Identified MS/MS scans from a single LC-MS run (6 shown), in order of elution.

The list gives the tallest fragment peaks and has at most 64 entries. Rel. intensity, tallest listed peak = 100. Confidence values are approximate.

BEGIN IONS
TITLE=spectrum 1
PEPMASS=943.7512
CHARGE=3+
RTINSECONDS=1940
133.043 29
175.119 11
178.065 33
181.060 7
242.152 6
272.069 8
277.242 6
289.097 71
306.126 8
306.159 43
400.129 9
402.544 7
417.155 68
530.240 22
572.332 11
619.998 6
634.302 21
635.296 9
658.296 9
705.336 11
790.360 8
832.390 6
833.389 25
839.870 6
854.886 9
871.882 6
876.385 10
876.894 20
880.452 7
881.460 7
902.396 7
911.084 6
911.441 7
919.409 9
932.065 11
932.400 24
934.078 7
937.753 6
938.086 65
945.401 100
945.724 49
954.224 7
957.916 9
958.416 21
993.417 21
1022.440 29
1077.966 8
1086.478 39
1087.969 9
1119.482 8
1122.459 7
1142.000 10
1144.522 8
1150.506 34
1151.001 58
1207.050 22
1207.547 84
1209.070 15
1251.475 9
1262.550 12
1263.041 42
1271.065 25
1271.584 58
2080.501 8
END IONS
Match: C(cam)QQLQQEYSRKEEEC(cam)QAGAAEMR
Posterior probability: 0.99
Elemental formula: C112H181N37O43S3
Theoretical neutral mass: 2828.2276 Da
Precursor mass error: +1.5 ppm
Precursor neutral mass: 2828.232 Da
Assigned peaks:
175.119	y1
306.159	y2
634.302	y6
705.336	y7
833.389	y8
993.417	y9
1122.459	y10
876.385	y15²⁺
957.916	y16²⁺
1022.440	y17²⁺
1086.478	y18²⁺
1150.506	y19²⁺
1207.050	y20²⁺
1271.065	y21²⁺
289.097	b2
417.155	b3
530.240	b4
658.296	b5
1262.550	b21²⁺
1077.966	y18-NH3²⁺
1142.000	y19-NH3²⁺
272.069	b2-NH3
400.129	b3-NH3
133.043	a1
937.753	prec-H2O³⁺
938.086	prec-NH3³⁺
242.152	internal-QL
876.894	y15²⁺ isotope
958.416	y16²⁺ isotope
1151.001	y19²⁺ isotope

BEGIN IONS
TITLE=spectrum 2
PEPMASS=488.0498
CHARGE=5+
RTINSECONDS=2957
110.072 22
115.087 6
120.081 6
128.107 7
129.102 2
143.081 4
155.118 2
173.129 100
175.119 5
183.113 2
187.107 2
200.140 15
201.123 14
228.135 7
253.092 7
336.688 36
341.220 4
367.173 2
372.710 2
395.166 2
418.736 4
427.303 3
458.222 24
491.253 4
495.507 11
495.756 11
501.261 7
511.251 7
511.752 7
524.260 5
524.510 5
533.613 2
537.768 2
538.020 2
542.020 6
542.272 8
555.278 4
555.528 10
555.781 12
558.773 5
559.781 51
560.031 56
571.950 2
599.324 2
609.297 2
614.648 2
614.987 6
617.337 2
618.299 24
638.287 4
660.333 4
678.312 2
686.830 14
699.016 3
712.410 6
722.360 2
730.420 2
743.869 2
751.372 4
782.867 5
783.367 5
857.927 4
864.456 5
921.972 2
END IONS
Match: SIAADHKDLIHDVSFDFHGRR
Posterior probability: 0.99
Elemental formula: C107H162N34O32
Theoretical neutral mass: 2435.2094 Da
Precursor mass error: +1.3 ppm
Precursor neutral mass: 2435.213 Da
Assigned peaks:
175.119	y1
336.688	y5²⁺
511.251	y8²⁺
618.299	y10²⁺
686.830	y11²⁺
533.613	y13³⁺
571.950	y14³⁺
614.648	y15³⁺
660.333	y16³⁺
722.360	y18³⁺
201.123	b2
458.222	b5
609.297	y10-H2O²⁺
678.312	y11-NH3²⁺
183.113	b2-H2O
173.129	a2
115.087	internal-AA-CO
143.081	internal-AA
187.107	internal-VS
253.092	internal-DH
395.166	internal-AADH
110.072	imm H
120.081	imm F
511.752	y8²⁺ isotope

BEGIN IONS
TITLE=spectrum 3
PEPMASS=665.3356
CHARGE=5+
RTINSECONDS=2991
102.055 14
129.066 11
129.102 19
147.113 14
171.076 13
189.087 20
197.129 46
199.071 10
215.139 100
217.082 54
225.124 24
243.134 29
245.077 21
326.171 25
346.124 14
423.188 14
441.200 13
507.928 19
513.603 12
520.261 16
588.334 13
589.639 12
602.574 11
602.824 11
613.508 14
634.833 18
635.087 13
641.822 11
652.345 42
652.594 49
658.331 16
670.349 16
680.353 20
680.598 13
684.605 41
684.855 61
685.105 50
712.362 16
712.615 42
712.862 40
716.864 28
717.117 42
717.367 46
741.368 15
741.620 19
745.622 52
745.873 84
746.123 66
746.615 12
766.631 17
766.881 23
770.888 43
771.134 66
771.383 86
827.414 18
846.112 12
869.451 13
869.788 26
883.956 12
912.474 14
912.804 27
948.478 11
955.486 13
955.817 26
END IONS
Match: ELTDEEAERLQLEIDQKKDAENHEAQLK
Posterior probability: 0.90
Elemental formula: C139H228N40O54
Theoretical neutral mass: 3321.6325 Da
Precursor mass error: +2.8 ppm
Precursor neutral mass: 3321.642 Da
Assigned peaks:
147.113	y1
588.334	y5
520.261	y9²⁺
641.822	y11²⁺
513.603	y13³⁺
827.414	y14²⁺
883.956	y15²⁺
589.639	y15³⁺
948.478	y16²⁺
670.349	y17³⁺
869.451	y22³⁺
912.474	y23³⁺
955.486	y24³⁺
243.134	b2
129.102	y1-H2O
225.124	b2-H2O
326.171	b3-H2O
441.200	b4-H2O
102.055	a1
215.139	a2
346.124	internal-TDE
869.788	y22³⁺ isotope
912.804	y23³⁺ isotope
955.817	y24³⁺ isotope

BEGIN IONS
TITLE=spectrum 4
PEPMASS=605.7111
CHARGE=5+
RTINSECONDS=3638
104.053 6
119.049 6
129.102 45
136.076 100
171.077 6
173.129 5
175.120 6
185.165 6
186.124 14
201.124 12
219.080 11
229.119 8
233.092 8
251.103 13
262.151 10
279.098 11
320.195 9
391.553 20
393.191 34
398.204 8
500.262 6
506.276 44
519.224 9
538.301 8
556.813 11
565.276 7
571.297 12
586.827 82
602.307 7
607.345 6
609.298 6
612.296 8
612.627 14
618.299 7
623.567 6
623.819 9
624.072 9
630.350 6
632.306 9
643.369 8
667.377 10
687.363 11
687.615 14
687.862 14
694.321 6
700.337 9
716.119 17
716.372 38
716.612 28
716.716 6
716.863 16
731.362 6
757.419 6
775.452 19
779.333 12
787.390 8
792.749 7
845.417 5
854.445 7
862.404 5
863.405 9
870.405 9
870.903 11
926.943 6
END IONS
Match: YDGKWEVEEMKESKLPGDKGLVLMSR
Posterior probability: 0.99
Elemental formula: C133H214N34O42S2
Theoretical neutral mass: 3023.5096 Da
Precursor mass error: +3.1 ppm
Precursor neutral mass: 3023.519 Da
Assigned peaks:
175.120	y1
262.151	y2
393.191	y3
506.276	y4
775.452	y7
538.301	y10²⁺
586.827	y11²⁺
391.553	y11³⁺
643.369	y12²⁺
630.350	y17³⁺
716.372	y19³⁺
854.445	y22³⁺
279.098	b2
779.333	b6
870.405	b14²⁺
926.943	b15²⁺
618.299	b15³⁺
251.103	a2
602.307	prec-NH3⁵⁺
186.124	internal-GK
201.124	internal-EV-CO
219.080	internal-MS
229.119	internal-EV
398.204	internal-PGDK
104.053	imm M
136.076	imm Y
870.903	b14²⁺ isotope

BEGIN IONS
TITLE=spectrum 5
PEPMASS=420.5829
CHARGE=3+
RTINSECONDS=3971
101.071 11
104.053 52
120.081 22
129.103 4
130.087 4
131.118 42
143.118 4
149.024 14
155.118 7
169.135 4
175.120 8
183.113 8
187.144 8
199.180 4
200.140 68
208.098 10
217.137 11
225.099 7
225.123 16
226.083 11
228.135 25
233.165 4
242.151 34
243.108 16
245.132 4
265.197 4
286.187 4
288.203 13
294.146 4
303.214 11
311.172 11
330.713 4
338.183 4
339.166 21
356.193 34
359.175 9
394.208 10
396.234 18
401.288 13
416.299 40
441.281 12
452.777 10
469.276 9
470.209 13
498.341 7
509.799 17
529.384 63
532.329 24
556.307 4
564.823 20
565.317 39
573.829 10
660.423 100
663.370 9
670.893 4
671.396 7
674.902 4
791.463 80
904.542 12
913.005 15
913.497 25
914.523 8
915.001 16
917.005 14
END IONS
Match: LQNIMMLLRK
Posterior probability: 0.99
Elemental formula: C55H102N16O13S2
Theoretical neutral mass: 1258.7254 Da
Precursor mass error: +1.2 ppm
Precursor neutral mass: 1258.727 Da
Assigned peaks:
303.214	y2
416.299	y3
529.384	y4
265.197	y4²⁺
660.423	y5
330.713	y5²⁺
791.463	y6
396.234	y6²⁺
904.542	y7
452.777	y7²⁺
509.799	y8²⁺
573.829	y9²⁺
242.151	b2
356.193	b3
469.276	b4
129.103	y1-H2O
130.087	y1-NH3
286.187	y2-NH3
200.140	y3-NH3²⁺
565.317	y9-NH3²⁺
225.123	b2-NH3
338.183	b3-H2O
339.166	b3-NH3
441.281	a4
217.137	internal-IM-CO
228.135	internal-NI
243.108	internal-QN
245.132	internal-IM
359.175	internal-NIM
101.071	imm Q
104.053	imm M

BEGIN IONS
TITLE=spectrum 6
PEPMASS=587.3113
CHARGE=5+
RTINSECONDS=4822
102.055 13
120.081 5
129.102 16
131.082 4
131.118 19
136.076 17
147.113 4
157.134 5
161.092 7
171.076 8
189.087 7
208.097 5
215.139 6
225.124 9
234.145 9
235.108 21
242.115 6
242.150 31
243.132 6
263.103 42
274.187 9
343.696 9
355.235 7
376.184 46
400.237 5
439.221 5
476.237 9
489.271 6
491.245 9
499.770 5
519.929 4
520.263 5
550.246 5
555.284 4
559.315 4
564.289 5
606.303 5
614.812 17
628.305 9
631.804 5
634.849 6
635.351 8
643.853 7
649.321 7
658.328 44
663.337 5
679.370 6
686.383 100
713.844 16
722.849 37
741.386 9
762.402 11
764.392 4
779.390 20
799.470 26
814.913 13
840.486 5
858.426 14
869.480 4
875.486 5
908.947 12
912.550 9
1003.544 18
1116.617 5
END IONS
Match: LQLVKEEYITSALESTEEKLHDAASK
Posterior probability: 0.99
Elemental formula: C128H210N32O46
Theoretical neutral mass: 2931.5077 Da
Precursor mass error: +4.2 ppm
Precursor neutral mass: 2931.520 Da
Assigned peaks:
147.113	y1
234.145	y2
491.245	y5
628.305	y6
741.386	y7
869.480	y8
499.770	y9²⁺
564.289	y10²⁺
614.812	y11²⁺
658.328	y12²⁺
439.221	y12³⁺
722.849	y13²⁺
779.390	y14²⁺
519.929	y14³⁺
814.913	y15²⁺
858.426	y16²⁺
908.947	y17²⁺
606.303	y17³⁺
242.150	b2
355.235	b3
840.486	b7
1003.544	b8
1116.617	b9
129.102	y1-H2O
555.284	y10-H2O²⁺
649.321	y12-H2O²⁺
713.844	y13-H2O²⁺
225.124	b2-NH3
643.853	b11-H2O²⁺
679.370	b12-H2O²⁺
161.092	internal-TS-CO
171.076	internal-TS-H2O
189.087	internal-TS
215.139	internal-IT
243.132	internal-LE
102.055	imm E
136.076	imm Y
520.263	y14³⁺ isotope

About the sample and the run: Organism: Homo sapiens. Recorded for this sample: extract: whole proteome; method: triplex SILAC (light/medium/heavy), basic reversed-phase fractionation, Q Exactive; silac mix: light DMSO, medium lenalidomide 1 uM, heavy lenalidomide 10 uM; fraction: 10. Proteins were digested with trypsin. Frag. method: HCD.